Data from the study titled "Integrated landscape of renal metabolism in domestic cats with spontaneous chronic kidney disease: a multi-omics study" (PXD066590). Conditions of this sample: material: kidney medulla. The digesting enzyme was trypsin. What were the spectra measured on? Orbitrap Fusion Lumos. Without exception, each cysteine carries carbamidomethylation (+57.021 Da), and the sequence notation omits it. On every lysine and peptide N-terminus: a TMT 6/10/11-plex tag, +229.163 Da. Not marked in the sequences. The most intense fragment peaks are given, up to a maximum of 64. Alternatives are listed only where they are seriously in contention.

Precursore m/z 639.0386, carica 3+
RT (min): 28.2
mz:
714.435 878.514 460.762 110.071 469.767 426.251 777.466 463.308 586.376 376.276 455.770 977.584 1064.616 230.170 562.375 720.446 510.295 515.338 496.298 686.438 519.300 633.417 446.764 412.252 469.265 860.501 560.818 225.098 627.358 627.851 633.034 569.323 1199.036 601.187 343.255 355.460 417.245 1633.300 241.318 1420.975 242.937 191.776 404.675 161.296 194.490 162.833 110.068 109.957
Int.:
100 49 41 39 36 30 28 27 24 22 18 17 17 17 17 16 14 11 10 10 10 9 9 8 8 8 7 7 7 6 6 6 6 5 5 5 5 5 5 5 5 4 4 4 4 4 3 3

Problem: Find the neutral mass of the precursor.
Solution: With 1.00728 as the proton mass, (m/z − 1.00728) × 3 = 1914.094 Da.

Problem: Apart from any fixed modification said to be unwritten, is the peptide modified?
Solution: No, nothing to report.

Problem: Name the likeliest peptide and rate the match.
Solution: ITAAQHSVTGSAVSK
Confidence in the match: almost certain, 99%
Other contenders: none close

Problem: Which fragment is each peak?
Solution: Imm-H 110.07; internal HS 225.10; intact tag 230.17; b(1) 343.26; y(1) 376.28; b(6)-H2O^2 417.25; b(6)^2 426.25; b(7)-H2O^2 460.76; y(2) 463.31; b(7)^2 469.77; b(8)-H2O^2 510.30; b(3) 515.34; b(8)^2 519.30; b(9)-H2O^2 560.82; y(3) 562.38; b(4) 586.38; p-H2O^3 633.03; y(4) 633.42; a(5) 686.44; b(5) 714.44; y(5) 720.45; y(6) 777.47; y(7)-H2O 860.50; y(7) 878.51; y(8) 977.58; y(9) 1064.62

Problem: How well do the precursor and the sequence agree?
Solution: Computed m/z 639.0386, giving 0.0 ppm error.

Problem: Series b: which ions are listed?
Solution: b1, b3, b4, b5, b6, b7 and b8.

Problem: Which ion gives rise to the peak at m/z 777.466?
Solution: For m/z 777.466, the assignment is y(6): the last 6 residues (GSAVSK), charge 1+.

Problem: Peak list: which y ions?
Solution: y1, y2, y3, y4, y5, y6, y7, y8 and y9.